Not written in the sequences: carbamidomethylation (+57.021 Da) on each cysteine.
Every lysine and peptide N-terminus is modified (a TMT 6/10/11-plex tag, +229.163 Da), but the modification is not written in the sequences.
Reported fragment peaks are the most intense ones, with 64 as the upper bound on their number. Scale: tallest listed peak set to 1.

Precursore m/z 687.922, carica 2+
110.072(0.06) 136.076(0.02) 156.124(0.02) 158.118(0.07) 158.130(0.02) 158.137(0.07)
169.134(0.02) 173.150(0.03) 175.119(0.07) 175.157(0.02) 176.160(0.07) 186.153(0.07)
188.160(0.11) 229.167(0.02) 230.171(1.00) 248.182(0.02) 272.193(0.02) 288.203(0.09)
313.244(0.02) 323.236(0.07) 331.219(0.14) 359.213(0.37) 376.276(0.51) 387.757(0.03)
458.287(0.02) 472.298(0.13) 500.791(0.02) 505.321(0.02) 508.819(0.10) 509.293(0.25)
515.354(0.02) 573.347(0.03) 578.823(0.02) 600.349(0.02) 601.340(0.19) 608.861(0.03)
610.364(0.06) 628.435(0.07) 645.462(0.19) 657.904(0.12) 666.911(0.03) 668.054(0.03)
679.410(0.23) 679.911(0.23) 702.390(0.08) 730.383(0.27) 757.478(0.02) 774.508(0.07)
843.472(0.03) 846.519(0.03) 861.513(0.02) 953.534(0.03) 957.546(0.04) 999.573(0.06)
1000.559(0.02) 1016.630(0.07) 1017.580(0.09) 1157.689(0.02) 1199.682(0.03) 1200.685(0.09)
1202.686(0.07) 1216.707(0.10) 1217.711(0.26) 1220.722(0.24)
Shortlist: {"ELEEIRK": "50%", "ELEELRK": "50%"}
These differ only by I and L, which have the same mass.
Peak labels under the best match: 230.171 = intact tag; 331.219 = a1; 359.213 = b1; 376.276 = y1; 387.757 = y4^2; 472.298 = b2; 508.819 = y6^2; 515.354 = y2-NH3; 573.347 = a3; 601.340 = b3; 628.435 = y3-NH3; 645.462 = y3; 679.410 = prec-NH3^2; 679.911 = prec-NH3^2 M+1; 702.390 = a4; 730.383 = b4; 757.478 = y4-NH3; 774.508 = y4; 843.472 = b5; 999.573 = b6; 1016.630 = y6

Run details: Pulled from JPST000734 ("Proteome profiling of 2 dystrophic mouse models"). Organism: Mus musculus. Conditions of this sample: strain: C57BL/6 background; material: tibialis anterior muscle; health: mixed: healthy and Duchenne muscular dystrophy models; time: 80 weeks of age; multiplexed genotypes: wild type, mdx, mdx52 (3 mice each); fraction: IEF fraction 66. The proteins were cleaved with trypsin. Acquisition: HCD on Q Exactive.